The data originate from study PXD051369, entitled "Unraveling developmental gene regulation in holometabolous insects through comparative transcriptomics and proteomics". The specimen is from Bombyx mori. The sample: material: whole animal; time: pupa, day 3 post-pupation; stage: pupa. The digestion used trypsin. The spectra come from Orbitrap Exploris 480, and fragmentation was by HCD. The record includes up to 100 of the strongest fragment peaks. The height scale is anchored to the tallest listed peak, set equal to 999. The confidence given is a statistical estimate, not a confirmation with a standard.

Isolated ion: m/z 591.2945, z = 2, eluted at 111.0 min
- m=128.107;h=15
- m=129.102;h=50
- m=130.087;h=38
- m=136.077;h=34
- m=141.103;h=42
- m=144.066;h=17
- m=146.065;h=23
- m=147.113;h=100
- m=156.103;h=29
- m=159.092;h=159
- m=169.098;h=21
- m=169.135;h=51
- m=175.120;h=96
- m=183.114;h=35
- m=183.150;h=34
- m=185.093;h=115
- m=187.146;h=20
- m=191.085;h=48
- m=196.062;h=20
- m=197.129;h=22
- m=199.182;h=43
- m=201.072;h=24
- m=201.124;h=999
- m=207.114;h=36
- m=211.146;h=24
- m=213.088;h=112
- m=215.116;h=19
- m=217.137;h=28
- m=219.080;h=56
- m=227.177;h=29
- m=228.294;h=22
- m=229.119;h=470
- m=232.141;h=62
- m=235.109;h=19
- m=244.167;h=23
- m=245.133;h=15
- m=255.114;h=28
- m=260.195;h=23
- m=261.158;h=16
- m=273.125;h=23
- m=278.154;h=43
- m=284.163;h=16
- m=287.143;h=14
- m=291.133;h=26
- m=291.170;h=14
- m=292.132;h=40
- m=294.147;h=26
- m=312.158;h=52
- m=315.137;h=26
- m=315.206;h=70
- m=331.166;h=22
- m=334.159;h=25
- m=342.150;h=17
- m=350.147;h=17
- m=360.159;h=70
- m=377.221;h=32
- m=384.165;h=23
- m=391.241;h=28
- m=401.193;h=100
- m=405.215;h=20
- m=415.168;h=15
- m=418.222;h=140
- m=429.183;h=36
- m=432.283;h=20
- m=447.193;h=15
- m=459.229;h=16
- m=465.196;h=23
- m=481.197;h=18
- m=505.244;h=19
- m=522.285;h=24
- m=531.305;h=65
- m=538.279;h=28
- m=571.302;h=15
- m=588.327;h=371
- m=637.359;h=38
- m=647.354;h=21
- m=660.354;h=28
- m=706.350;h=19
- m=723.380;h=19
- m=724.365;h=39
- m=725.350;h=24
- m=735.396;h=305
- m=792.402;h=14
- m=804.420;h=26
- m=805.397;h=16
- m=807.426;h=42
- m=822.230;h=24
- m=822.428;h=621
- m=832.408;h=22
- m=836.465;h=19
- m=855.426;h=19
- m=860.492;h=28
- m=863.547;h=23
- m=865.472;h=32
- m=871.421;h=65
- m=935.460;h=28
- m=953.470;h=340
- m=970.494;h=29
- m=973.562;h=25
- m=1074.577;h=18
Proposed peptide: DLM(ox)AFGIWGR (confidence 99%)
PTMs: oxidation on M3
Share of listed intensity explained: 51%
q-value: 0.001
Protein: CN hydrolase domain-containing protein (A0A8R2APL8)
Protein's organism: Bombyx mori
Fragment matches: [(159.092, "imm(W)"), (175.120, "y1"), (191.085, "internal-M(ox)A-CO"), (201.124, "a2"), (215.116, "y2-NH3"), (219.080, "internal-M(ox)A"), (229.119, "b2"), (232.141, "y2"), (401.193, "y3-NH3"), (418.222, "y3"), (429.183, "b4-H2O"), (447.193, "b4"), (531.305, "y4"), (571.302, "y5-NH3"), (588.327, "y5"), (735.396, "y6"), (953.470, "y8")]
Probably co-isolated: DPVFWM(ox)IMK [z=2] - y1 147.113, b2 213.088, y2 278.154, b3 312.158, y3 391.241, b4 459.229, y4 538.279, y6 871.421, y7 970.494